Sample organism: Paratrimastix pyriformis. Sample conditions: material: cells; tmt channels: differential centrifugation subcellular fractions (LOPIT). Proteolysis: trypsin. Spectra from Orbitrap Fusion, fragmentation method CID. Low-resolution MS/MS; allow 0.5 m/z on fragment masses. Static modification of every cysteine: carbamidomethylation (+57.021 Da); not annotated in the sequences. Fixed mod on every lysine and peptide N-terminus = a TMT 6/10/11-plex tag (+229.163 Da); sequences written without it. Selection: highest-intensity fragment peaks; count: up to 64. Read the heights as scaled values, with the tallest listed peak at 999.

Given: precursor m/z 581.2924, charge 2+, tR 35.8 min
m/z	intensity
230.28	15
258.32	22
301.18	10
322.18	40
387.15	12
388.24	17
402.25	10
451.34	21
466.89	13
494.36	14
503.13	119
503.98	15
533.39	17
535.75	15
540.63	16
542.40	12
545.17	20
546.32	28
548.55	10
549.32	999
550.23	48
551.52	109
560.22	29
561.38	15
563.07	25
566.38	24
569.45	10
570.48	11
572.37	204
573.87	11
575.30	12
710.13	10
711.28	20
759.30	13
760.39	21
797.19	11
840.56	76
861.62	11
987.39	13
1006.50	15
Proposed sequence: ASPPEEM[Oxidation]R (confidence 99%)
PTMs: oxidation on M7; Elemental formula: C45[13C]4H81N12[15N]O17S; Calculated mass: 1160.5699 Da; Explained intensity: 17%; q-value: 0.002; Source protein: Dynamin-related protein (PAPYR_10702, A0ABQ8U805); Species: Paratrimastix pyriformis; Neutral mass: 1160.570 Da
Annotation: 322.18: y2, 451.34: y3, 563.07: y4-NH3, 572.37: prec-H2O++, 840.56: b6